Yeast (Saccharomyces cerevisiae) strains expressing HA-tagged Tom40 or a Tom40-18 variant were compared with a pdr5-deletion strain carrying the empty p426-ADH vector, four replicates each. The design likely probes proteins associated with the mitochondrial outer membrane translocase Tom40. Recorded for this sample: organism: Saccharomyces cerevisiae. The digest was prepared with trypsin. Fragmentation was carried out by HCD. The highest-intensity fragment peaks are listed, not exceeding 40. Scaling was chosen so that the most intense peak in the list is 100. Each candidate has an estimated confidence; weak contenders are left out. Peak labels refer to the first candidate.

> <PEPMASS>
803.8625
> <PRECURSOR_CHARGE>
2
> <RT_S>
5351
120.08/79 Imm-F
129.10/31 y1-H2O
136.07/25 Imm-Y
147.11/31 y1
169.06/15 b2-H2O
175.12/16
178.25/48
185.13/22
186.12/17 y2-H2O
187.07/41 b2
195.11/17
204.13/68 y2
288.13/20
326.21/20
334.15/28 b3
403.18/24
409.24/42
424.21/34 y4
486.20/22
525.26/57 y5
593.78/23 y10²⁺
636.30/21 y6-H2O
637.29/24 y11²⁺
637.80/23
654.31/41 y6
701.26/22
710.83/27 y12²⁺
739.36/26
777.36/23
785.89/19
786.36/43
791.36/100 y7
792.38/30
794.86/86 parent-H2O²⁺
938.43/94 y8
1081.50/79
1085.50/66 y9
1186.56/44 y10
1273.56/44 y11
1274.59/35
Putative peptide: EGFSTFFHETGYGK 99%
Calculated mass: 1605.7100 Da
Matched intensity: 65%
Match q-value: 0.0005
Precursor neutral mass: 1605.710 Da
Specificity: one end was not made by the enzyme